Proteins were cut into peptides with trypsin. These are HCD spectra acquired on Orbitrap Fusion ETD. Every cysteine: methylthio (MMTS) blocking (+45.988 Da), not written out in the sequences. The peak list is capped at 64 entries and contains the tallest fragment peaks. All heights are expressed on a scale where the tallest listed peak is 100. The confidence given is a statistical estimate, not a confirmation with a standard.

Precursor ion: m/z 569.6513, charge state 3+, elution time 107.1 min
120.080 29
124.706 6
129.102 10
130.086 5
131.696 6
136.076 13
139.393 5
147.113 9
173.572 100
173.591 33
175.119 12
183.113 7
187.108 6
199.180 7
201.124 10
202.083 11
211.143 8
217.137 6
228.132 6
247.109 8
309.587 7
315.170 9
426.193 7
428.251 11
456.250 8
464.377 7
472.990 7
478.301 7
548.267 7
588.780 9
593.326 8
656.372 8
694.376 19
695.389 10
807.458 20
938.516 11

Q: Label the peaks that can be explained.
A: 147.11 y1 +K, 478.30 y4 +AFL, 593.33 y5 +D, 694.38 y6 +T, 807.46 y7 +I, 938.52 y8 +M, 201.12 b2 +IS, 315.17 b3 +N, 428.25 b4 +L, 656.37 b6 +ID, 129.10 y1-H2O, 130.09 y1-NH3, 183.11 b2-H2O, 120.08 imm F

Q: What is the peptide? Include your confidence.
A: ISNLIDIMITDAFLK
How sure: secure, 99%